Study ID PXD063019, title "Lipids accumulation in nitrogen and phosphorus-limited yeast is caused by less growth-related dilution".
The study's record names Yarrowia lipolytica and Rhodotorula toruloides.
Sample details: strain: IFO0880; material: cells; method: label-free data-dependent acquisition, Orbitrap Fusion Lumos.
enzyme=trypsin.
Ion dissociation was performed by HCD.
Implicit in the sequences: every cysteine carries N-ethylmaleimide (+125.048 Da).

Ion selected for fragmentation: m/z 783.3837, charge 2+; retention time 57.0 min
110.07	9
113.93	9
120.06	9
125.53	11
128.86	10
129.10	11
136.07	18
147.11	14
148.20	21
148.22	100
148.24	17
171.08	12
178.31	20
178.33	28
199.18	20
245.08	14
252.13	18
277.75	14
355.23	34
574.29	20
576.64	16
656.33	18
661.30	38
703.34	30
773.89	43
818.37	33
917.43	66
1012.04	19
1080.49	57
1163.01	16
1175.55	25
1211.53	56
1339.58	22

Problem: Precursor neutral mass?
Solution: Evaluating 2 × (m/z − 1.00728) gives 1564.753 Da.

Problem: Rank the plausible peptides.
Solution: LLQMYVDEGDVQR
Confidence in the match: confident

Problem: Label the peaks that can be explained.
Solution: 917.43 (y8); 1080.49 (y9); 1211.53 (y10); 661.30 (y11-H2O++); 355.23 (b3); 818.37 (y7); 703.34 (y6); 1339.58 (y11); 574.29 (y5); 199.18 (a2); 136.07 (imm(Y))

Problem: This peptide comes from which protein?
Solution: Chaps family protein (FGENESH: predicted gene_3.645, A0A0K3CBT8, Rhodotorula toruloides), residues 676 to 688.

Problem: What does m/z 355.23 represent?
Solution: For m/z 355.23, the assignment is b3: the first 3 residues (LLQ), charge 1+.

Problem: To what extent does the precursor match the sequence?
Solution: We calculate m/z 783.3850, so the error is -1.7 ppm.

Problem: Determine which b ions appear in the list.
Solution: b3.